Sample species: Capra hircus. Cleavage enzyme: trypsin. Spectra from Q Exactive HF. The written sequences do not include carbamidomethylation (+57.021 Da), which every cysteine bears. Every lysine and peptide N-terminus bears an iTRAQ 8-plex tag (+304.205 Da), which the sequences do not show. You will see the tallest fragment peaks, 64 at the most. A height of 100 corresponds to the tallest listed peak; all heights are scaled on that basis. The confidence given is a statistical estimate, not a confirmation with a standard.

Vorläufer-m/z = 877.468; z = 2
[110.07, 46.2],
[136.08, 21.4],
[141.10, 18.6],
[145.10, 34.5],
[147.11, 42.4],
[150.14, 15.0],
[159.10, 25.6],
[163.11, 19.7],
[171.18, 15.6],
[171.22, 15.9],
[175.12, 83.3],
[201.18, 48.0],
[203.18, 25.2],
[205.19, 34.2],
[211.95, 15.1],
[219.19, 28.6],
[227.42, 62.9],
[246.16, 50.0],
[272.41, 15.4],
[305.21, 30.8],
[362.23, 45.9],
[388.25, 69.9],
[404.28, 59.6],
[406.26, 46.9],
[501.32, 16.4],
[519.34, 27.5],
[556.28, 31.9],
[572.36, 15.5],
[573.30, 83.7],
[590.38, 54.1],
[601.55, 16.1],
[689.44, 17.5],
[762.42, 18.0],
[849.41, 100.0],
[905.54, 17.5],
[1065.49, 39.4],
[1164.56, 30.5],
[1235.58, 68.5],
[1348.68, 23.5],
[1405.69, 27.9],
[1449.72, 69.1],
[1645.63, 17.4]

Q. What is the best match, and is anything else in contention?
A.
* TIAVTDFEPTEAR, 99%

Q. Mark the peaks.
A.
175.12	y1
246.16	y2
573.30	y5
849.41	y7
1065.49	y9
1164.56	y10
1235.58	y11
1348.68	y12
406.26	b1
519.34	b2
590.38	b3
689.44	b4
905.54	b6
556.28	y5-NH3
501.32	b2-H2O
572.36	b3-H2O

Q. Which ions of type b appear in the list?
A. b1, b2, b3, b4 and b6.

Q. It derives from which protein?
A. Aminopeptidase (ERAP2, A0A452F430), residues 193 to 205 (other genes whose proteins hold it: 1).